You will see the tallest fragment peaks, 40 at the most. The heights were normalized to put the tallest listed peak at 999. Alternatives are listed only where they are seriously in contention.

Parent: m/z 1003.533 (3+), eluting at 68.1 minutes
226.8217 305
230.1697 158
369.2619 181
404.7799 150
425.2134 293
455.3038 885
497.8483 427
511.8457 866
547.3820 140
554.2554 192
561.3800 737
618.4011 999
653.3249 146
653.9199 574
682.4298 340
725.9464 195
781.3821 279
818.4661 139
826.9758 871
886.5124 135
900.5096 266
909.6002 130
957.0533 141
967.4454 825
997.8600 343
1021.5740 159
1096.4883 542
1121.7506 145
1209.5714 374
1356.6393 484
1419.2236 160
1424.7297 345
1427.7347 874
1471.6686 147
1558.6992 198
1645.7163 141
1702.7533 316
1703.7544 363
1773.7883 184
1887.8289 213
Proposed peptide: [TMTpro]-K[TMTpro]ATIVNAGSSDFLEGEQVEYSR, 99%
PTMs: a TMTpro tag on the N-terminus and a TMTpro tag on K1 | Explained intensity: 81% | Cleavages seen: 18 of 21 | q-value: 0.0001
Explained peaks: y_3 +YSR (425.21), y_4 +E (554.26), y_5 +V (653.32), y_6 +Q (781.38), y_8 +GE (967.45), y_9 +E (1096.49), y_10 +L (1209.57), y_11 +F (1356.64), y_12 +D (1471.67), y_13 +S (1558.70), y_15 +GS (1702.75), y_16 +A (1773.79), y_17 +N (1887.83), b_1(2+) +[TMTpro]-K[TMTpro] (369.26), b_2(2+) +A (404.78), b_3 +T (909.60), b_3(2+) (455.30), b_4(2+) +I (511.85), b_5 +V (1121.75), b_5(2+) (561.38), b_6(2+) +N (618.40), b_7(2+) +A (653.92), b_8(2+) +G (682.43), b_9(2+) +S (725.95), b_11(2+) +SD (826.98), b_12(2+) +F (900.51), b_13(2+) +L (957.05), b_14(2+) +E (1021.57), b_11-NH3(2+) (818.47), parent-NH3(3+) (997.86), y_15 M+1 (1703.75)

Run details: Digestion protease: trypsin. Acquisition was done on Orbitrap Fusion Lumos.